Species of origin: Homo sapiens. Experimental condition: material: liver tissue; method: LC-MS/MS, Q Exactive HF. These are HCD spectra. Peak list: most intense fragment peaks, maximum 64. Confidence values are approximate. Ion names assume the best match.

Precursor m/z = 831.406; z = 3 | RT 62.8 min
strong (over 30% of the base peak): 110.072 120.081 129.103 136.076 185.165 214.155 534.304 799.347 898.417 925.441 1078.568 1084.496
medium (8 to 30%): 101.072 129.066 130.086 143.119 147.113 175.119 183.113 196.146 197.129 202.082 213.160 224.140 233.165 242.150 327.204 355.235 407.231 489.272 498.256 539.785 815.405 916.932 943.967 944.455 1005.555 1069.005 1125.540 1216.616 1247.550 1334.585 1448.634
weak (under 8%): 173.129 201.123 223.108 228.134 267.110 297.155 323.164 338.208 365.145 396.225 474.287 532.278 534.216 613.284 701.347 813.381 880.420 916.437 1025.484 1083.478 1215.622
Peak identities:
- y4, 534.304
- a2, 214.155
- y9, 1078.568
- imm Y, 136.076
- imm F, 120.081
- imm H, 110.072
- b2, 242.150
- y1, 175.119
- int PV, 197.129
- y19++, 1069.005
- int GA, 129.066
- y17++, 943.967
- b2-H2O, 224.140
- y9++, 539.785
- a1, 101.072
- y20++, 1125.540
- y14++, 815.405
- b3, 355.235
- int LS-H2O, 183.113
- y10 M+1, 1216.616
- y10, 1215.622
- int LS-CO, 173.129
- b3-NH3, 338.208
- int LS, 201.123
- y12++, 701.347
- y18++, 1025.484
Ranking:
#1 QILSYGAELDADHPGFKDPVYR via the M+1 peak: probable
Calculated monoisotopic mass: 2490.2179 Da
Bonds covered: 10 of 21
Observed mass: 2491.196 Da (M+1 peak)
Order taken from the database: Q1-I2, G6-E8, L9-D10, A11-D12, P14-D18, P19-Y21